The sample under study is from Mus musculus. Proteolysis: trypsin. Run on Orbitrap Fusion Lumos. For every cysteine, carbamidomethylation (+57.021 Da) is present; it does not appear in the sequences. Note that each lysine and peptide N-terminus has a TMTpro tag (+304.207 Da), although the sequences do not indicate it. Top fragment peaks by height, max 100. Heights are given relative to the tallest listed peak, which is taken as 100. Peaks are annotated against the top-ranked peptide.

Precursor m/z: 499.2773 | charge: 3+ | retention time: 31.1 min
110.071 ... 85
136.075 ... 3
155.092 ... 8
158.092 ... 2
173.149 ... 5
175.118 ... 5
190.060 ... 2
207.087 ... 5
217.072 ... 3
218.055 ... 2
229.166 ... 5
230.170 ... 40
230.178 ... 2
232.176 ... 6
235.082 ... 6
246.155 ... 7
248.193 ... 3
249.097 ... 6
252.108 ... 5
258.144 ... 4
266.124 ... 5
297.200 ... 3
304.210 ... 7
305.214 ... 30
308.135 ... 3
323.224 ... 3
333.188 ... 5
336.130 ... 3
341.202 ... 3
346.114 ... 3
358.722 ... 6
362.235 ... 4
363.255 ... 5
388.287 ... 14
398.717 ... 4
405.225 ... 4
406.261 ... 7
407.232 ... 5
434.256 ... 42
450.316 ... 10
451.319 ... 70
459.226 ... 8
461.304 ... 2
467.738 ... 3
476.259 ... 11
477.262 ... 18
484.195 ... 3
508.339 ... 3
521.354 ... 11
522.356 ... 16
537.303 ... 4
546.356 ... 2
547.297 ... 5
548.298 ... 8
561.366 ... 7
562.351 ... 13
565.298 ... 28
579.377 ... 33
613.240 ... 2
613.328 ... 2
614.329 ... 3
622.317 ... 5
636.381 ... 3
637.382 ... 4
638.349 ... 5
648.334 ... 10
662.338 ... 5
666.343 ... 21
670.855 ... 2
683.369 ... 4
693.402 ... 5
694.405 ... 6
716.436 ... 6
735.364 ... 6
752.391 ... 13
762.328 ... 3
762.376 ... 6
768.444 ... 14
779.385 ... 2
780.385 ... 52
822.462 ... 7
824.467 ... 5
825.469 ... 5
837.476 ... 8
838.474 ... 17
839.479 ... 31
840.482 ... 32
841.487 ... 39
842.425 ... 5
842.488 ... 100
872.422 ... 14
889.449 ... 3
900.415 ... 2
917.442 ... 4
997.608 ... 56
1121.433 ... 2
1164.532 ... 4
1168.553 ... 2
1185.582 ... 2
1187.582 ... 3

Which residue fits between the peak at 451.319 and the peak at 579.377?
The two peaks differ by 128.058; this matches glutamine (Q), residue mass 128.059.

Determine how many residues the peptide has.
7 residues in total.

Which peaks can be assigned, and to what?
451.319	y1
579.377	y2
716.436	y3
358.722	y3^2+
434.256	b1
565.298	b2
666.343	b3
780.385	b4
917.442	b5
459.226	b5^2+
561.366	y2-H2O
562.351	y2-NH3
407.232	y4-NH3^2+
648.334	b3-H2O
762.376	b4-H2O
900.415	b5-NH3
406.261	a1
537.303	a2
638.349	a3
752.391	a4
889.449	a5
484.195	internal-MTNH
110.071	immonium H
305.214	tag ion

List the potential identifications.
#1 EMTNHQK [0.99]

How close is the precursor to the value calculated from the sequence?
The theoretical m/z is 499.2776, which gives an error of -0.6 ppm.

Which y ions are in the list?
y1, y2 and y3.